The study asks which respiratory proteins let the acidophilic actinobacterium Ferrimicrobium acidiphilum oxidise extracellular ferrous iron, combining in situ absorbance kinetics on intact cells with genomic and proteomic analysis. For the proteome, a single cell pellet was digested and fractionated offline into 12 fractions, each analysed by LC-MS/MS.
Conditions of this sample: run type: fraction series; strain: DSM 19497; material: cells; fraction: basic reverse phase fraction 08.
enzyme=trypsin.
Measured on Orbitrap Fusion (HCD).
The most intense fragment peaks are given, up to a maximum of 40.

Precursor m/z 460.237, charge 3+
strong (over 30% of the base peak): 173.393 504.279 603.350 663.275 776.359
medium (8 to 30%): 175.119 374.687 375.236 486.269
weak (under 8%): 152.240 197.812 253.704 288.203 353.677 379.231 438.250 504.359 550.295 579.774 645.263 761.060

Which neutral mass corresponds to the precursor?
1377.689 Da [(m/z − 1.00728) × 3].

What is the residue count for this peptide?
It has 11 residues.

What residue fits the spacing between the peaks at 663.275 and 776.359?
Here the gap is 113.084, a match for leucine or isoleucine (L/I) with its residue mass of 113.084.

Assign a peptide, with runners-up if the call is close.
1. ERFDDLVESLR - very high, 99%

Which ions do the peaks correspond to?
y1+ 175.119 | y2+ 288.203 | y3+ 375.236 | y4+ 504.279 | y5+ 603.350 | b5+ 663.275 | b6+ 776.359 | y4-H2O+ 486.269 | b5-H2O+ 645.263

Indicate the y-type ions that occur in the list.
y1, y2, y3, y4 and y5.

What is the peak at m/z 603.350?
m/z 603.350 corresponds to y5+, i.e. the last 5 residues (VESLR), charge 1+.

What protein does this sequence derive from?
VWFA domain-containing protein (FEAC_18880, A0A0D8FTX2), residues 142 to 152.

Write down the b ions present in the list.
b5 and b6.